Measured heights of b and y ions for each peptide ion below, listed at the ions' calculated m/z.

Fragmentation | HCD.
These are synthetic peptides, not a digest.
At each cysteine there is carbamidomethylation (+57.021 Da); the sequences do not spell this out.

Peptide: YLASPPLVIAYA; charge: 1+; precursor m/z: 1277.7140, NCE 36
<peak mz="253.118" i="0.179"/> [y2] <peak mz="277.155" i="1.000"/> [b2] <peak mz="348.192" i="0.402"/> [b3] <peak mz="435.224" i="0.111"/> [b4] <peak mz="742.413" i="0.215"/> [b7] <peak mz="841.482" i="0.206"/> [b8] <peak mz="843.497" i="0.574"/> [y8]

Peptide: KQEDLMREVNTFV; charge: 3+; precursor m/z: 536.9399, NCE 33
<peak mz="118.086" i="0.812"/> [y1] <peak mz="257.161" i="0.053"/> [b2] <peak mz="265.155" i="0.248"/> [y2] <peak mz="386.203" i="0.043"/> [b3] <peak mz="451.232" i="0.029"/> [b7(2+)] <peak mz="501.230" i="0.122"/> [b4] <peak mz="515.753" i="0.109"/> [b8(2+)] <peak mz="565.287" i="0.313"/> [b9(2+)] <peak mz="622.309" i="0.928"/> [b10(2+)] <peak mz="672.832" i="1.000"/> [b11(2+)]
<peak mz="746.367" i="0.156"/> [b12(2+)] <peak mz="1129.567" i="0.021"/> [b9]

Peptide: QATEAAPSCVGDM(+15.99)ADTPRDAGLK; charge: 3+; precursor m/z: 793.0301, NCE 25
<peak mz="200.103" i="0.089"/> [b2] <peak mz="301.151" i="0.032"/> [b3] <peak mz="388.255" i="0.029"/> [y4] <peak mz="429.246" i="0.035"/> [y8(2+)] <peak mz="572.267" i="0.063"/> [b6] <peak mz="595.795" i="0.043"/> [y11(2+)] <peak mz="653.309" i="0.028"/> [y12(2+)] <peak mz="857.484" i="0.037"/> [y8] <peak mz="903.411" i="1.000"/> [y17(2+)] <peak mz="938.930" i="0.231"/> [y18(2+)]
<peak mz="974.449" i="0.203"/> [y19(2+)] <peak mz="1038.970" i="0.056"/> [y20(2+)] <peak mz="1089.494" i="0.215"/> [y21(2+)]

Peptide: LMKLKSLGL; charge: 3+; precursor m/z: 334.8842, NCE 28
<peak mz="132.102" i="1.000"/> [y1] <peak mz="189.123" i="0.504"/> [y2] <peak mz="245.132" i="0.135"/> [b2] <peak mz="351.223" i="0.045"/> [b6(2+)] <peak mz="373.227" i="0.227"/> [b3] <peak mz="379.760" i="0.123"/> [y7(2+)] <peak mz="389.239" i="0.042"/> [y4] <peak mz="436.275" i="0.069"/> [b8(2+)] <peak mz="445.281" i="0.180"/> [y8(2+)] <peak mz="486.311" i="0.169"/> [b4]
<peak mz="517.334" i="0.258"/> [y5] <peak mz="630.419" i="0.602"/> [y6] <peak mz="701.438" i="0.200"/> [b6]

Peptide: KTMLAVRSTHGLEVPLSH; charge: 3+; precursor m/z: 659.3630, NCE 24
<peak mz="156.077" i="1.000"/> [y1] <peak mz="181.099" i="0.083"/> [b3(2+)] <peak mz="230.150" i="0.066"/> [b2] <peak mz="243.109" i="0.376"/> [y2] <peak mz="453.246" i="0.413"/> [y4] <peak mz="494.784" i="0.061"/> [b9(2+)] <peak mz="552.314" i="0.069"/> [y5] <peak mz="563.313" i="0.167"/> [b10(2+)] <peak mz="591.824" i="0.065"/> [b11(2+)] <peak mz="648.366" i="0.178"/> [b12(2+)]
<peak mz="666.855" i="0.070"/> [y12(2+)] <peak mz="681.357" i="0.049"/> [y6] <peak mz="712.888" i="0.337"/> [b13(2+)] <peak mz="716.389" i="0.069"/> [y13(2+)] <peak mz="751.907" i="0.265"/> [y14(2+)] <peak mz="762.422" i="0.494"/> [b14(2+)] <peak mz="794.441" i="0.077"/> [y7] <peak mz="808.449" i="0.144"/> [y15(2+)] <peak mz="810.948" i="0.067"/> [b15(2+)] <peak mz="851.462" i="0.076"/> [y8]
<peak mz="867.490" i="0.191"/> [b16(2+)] <peak mz="873.970" i="0.454"/> [y16(2+)] <peak mz="911.006" i="0.534"/> [b17(2+)] <peak mz="924.493" i="0.655"/> [y17(2+)]

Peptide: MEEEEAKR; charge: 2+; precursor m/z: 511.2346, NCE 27
<peak mz="175.119" i="0.187"/> [y1] <peak mz="261.090" i="0.245"/> [b2] <peak mz="445.714" i="0.156"/> [y7(2+)] <peak mz="632.336" i="0.202"/> [y5] <peak mz="761.379" i="1.000"/> [y6] <peak mz="890.421" i="0.228"/> [y7]

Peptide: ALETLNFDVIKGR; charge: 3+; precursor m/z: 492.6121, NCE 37
<peak mz="175.119" i="0.172"/> [y1] <peak mz="185.128" i="0.671"/> [b2] <peak mz="232.140" i="0.462"/> [y2] <peak mz="286.698" i="0.072"/> [y5(2+)] <peak mz="314.171" i="0.042"/> [b3] <peak mz="344.211" i="0.091"/> [y6(2+)] <peak mz="360.235" i="0.524"/> [y3] <peak mz="415.219" i="0.018"/> [b4] <peak mz="417.745" i="0.231"/> [y7(2+)] <peak mz="473.319" i="0.667"/> [y4]
<peak mz="474.767" i="0.304"/> [y8(2+)] <peak mz="531.309" i="0.138"/> [y9(2+)] <peak mz="572.388" i="0.864"/> [y5] <peak mz="581.833" i="0.073"/> [y10(2+)] <peak mz="642.346" i="0.010"/> [b6] <peak mz="646.354" i="0.030"/> [y11(2+)] <peak mz="687.415" i="1.000"/> [y6] <peak mz="834.483" i="0.737"/> [y7] <peak mz="948.526" i="0.874"/> [y8] <peak mz="1061.610" i="0.167"/> [y9]
<peak mz="1162.658" i="0.017"/> [y10]

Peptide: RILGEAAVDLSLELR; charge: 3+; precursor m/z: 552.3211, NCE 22
<peak mz="175.119" i="0.074"/> [y1] <peak mz="265.668" i="0.015"/> [y4(2+)] <peak mz="285.174" i="0.015"/> [b5(2+)] <peak mz="288.203" i="0.125"/> [y2] <peak mz="309.184" i="0.033"/> [y5(2+)] <peak mz="320.692" i="0.095"/> [b6(2+)] <peak mz="356.211" i="0.396"/> [b7(2+)] <peak mz="365.727" i="0.089"/> [y6(2+)] <peak mz="383.277" i="0.026"/> [b3] <peak mz="405.745" i="0.246"/> [b8(2+)]
<peak mz="417.246" i="0.308"/> [y3] <peak mz="463.259" i="0.273"/> [b9(2+)] <peak mz="472.774" i="0.105"/> [y8(2+)] <peak mz="508.293" i="0.017"/> [y9(2+)] <peak mz="519.801" i="0.129"/> [b10(2+)] <peak mz="530.330" i="0.446"/> [y4] <peak mz="543.811" i="0.101"/> [y10(2+)] <peak mz="563.317" i="0.186"/> [b11(2+)] <peak mz="569.341" i="0.106"/> [b5] <peak mz="617.362" i="1.000"/> [y5]
<peak mz="640.378" i="0.361"/> [b6] <peak mz="684.380" i="0.045"/> [b13(2+)] <peak mz="693.385" i="0.019"/> [y13(2+)] <peak mz="711.415" i="0.952"/> [b7] <peak mz="730.446" i="0.316"/> [y6] <peak mz="810.483" i="0.167"/> [b8] <peak mz="845.473" i="0.780"/> [y7] <peak mz="925.510" i="0.468"/> [b9] <peak mz="944.541" i="0.100"/> [y8] <peak mz="1038.594" i="0.025"/> [b10]
<peak mz="1125.626" i="0.024"/> [b11]

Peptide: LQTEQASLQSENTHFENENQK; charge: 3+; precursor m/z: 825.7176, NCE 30
<peak mz="147.113" i="0.168"/> [y1] <peak mz="242.150" i="1.000"/> [b2] <peak mz="275.171" i="0.100"/> [y2] <peak mz="343.198" i="0.301"/> [b3] <peak mz="381.175" i="0.066"/> [y6(2+)] <peak mz="389.214" i="0.211"/> [y3] <peak mz="472.240" i="0.096"/> [b4] <peak mz="523.239" i="0.109"/> [y8(2+)] <peak mz="632.300" i="0.141"/> [y5] <peak mz="671.336" i="0.091"/> [b6]
<peak mz="738.821" i="0.097"/> [y12(2+)] <peak mz="761.342" i="0.194"/> [y6] <peak mz="802.850" i="0.107"/> [y13(2+)] <peak mz="859.392" i="0.170"/> [y14(2+)] <peak mz="902.908" i="0.283"/> [y15(2+)] <peak mz="908.411" i="0.253"/> [y7] <peak mz="938.427" i="0.222"/> [y16(2+)] <peak mz="1002.456" i="0.136"/> [y17(2+)] <peak mz="1045.470" i="0.118"/> [y8] <peak mz="1066.978" i="0.117"/> [y18(2+)]
<peak mz="1117.501" i="0.240"/> [y19(2+)] <peak mz="1476.635" i="0.224"/> [y12] <peak mz="1604.694" i="0.089"/> [y13]

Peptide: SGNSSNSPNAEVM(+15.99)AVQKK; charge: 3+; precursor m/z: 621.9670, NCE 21
<peak mz="145.061" i="0.077"/> [b2] <peak mz="259.104" i="0.185"/> [b3] <peak mz="346.136" i="0.255"/> [b4] <peak mz="433.168" i="0.055"/> [b5] <peak mz="615.829" i="0.289"/> [y11(2+)] <peak mz="659.345" i="0.352"/> [y12(2+)] <peak mz="716.367" i="0.658"/> [y13(2+)] <peak mz="759.883" i="1.000"/> [y14(2+)] <peak mz="803.399" i="0.782"/> [y15(2+)] <peak mz="860.420" i="0.100"/> [y16(2+)]

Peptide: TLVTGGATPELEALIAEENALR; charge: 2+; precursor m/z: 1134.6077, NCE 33
<peak mz="175.119" i="0.122"/> [y1] <peak mz="215.139" i="0.362"/> [b2] <peak mz="314.207" i="0.133"/> [b3] <peak mz="473.283" i="0.104"/> [y4] <peak mz="602.326" i="0.080"/> [y5] <peak mz="701.383" i="0.068"/> [b8] <peak mz="731.368" i="0.093"/> [y6] <peak mz="802.405" i="0.375"/> [y7] <peak mz="915.489" i="0.225"/> [y8] <peak mz="1028.573" i="0.156"/> [y9]
<peak mz="1099.611" i="0.246"/> [y10] <peak mz="1228.653" i="0.219"/> [y11] <peak mz="1341.737" i="0.149"/> [y12] <peak mz="1567.833" i="1.000"/> [y14] <peak mz="1668.880" i="0.179"/> [y15] <peak mz="1739.917" i="0.091"/> [y16] <peak mz="1796.939" i="0.080"/> [y17]

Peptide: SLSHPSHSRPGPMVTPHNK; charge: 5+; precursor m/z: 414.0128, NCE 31
<peak mz="147.113" i="0.111"/> [y1] <peak mz="199.611" i="0.025"/> [y3(2+)] <peak mz="201.123" i="0.203"/> [b2] <peak mz="248.137" i="0.211"/> [y4(2+)] <peak mz="261.156" i="0.566"/> [y2] <peak mz="298.661" i="0.056"/> [y5(2+)] <peak mz="373.683" i="0.013"/> [b7(2+)] <peak mz="381.860" i="0.090"/> [b11(3+)] <peak mz="398.215" i="0.615"/> [y3] <peak mz="414.211" i="0.024"/> [b12(3+)]
<peak mz="425.214" i="0.034"/> [b4] <peak mz="457.891" i="0.024"/> [b13(3+)] <peak mz="462.242" i="0.027"/> [y8(2+)] <peak mz="486.586" i="0.132"/> [y13(3+)] <peak mz="495.267" i="1.000"/> [y4] <peak mz="515.597" i="0.072"/> [y14(3+)] <peak mz="522.267" i="0.023"/> [b5] <peak mz="539.279" i="0.037"/> [y10(2+)] <peak mz="547.947" i="0.180"/> [y15(3+)] <peak mz="572.286" i="0.318"/> [b11(2+)]
<peak mz="596.315" i="0.184"/> [y5] <peak mz="617.330" i="0.020"/> [y11(2+)] <peak mz="620.813" i="0.030"/> [b12(2+)] <peak mz="622.644" i="0.011"/> [y17(3+)] <peak mz="660.846" i="0.118"/> [y12(2+)] <peak mz="686.333" i="0.147"/> [b13(2+)] <peak mz="695.383" i="0.094"/> [y6] <peak mz="729.375" i="0.083"/> [y13(2+)] <peak mz="746.358" i="0.017"/> [b7] <peak mz="772.891" i="0.099"/> [y14(2+)]
<peak mz="821.418" i="0.059"/> [y15(2+)] <peak mz="826.424" i="0.043"/> [y7] <peak mz="903.447" i="0.010"/> [b17(2+)] <peak mz="1077.551" i="0.014"/> [y10]

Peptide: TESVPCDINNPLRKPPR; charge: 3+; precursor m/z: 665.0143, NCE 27
<peak mz="175.119" i="0.002"/> [y1] <peak mz="231.098" i="0.139"/> [b2] <peak mz="249.163" i="0.001"/> [y4(2+)] <peak mz="272.172" i="0.002"/> [y2] <peak mz="318.130" i="0.105"/> [b3] <peak mz="369.224" i="0.007"/> [y3] <peak mz="417.198" i="0.021"/> [b4] <peak mz="432.282" i="0.003"/> [y7(2+)] <peak mz="497.319" i="0.003"/> [y4] <peak mz="546.325" i="0.006"/> [y9(2+)]
<peak mz="602.867" i="0.028"/> [y10(2+)] <peak mz="660.381" i="0.017"/> [y11(2+)] <peak mz="740.396" i="0.029"/> [y12(2+)] <peak mz="788.922" i="1.000"/> [y13(2+)] <peak mz="838.457" i="0.036"/> [y14(2+)] <peak mz="881.973" i="0.199"/> [y15(2+)] <peak mz="946.494" i="0.004"/> [y16(2+)]

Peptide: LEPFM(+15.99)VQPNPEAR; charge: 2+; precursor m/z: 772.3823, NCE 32
<peak mz="175.119" i="0.043"/> [y1] <peak mz="243.134" i="0.090"/> [b2] <peak mz="246.156" i="0.112"/> [y2] <peak mz="340.187" i="0.008"/> [b3] <peak mz="342.177" i="0.003"/> [y6(2+)] <peak mz="406.206" i="0.005"/> [y7(2+)] <peak mz="472.251" i="0.125"/> [y4] <peak mz="487.255" i="0.009"/> [b4] <peak mz="529.258" i="0.031"/> [y9(2+)] <peak mz="586.294" i="0.030"/> [y5]
<peak mz="602.793" i="0.030"/> [y10(2+)] <peak mz="634.291" i="0.019"/> [b5] <peak mz="651.319" i="0.412"/> [y11(2+)] <peak mz="683.347" i="1.000"/> [y6] <peak mz="715.840" i="0.006"/> [y12(2+)] <peak mz="733.359" i="0.015"/> [b6] <peak mz="811.406" i="0.325"/> [y7] <peak mz="861.417" i="0.010"/> [b7] <peak mz="910.474" i="0.337"/> [y8] <peak mz="1057.510" i="0.147"/> [y9]
<peak mz="1204.578" i="0.048"/> [y10] <peak mz="1301.631" i="0.076"/> [y11]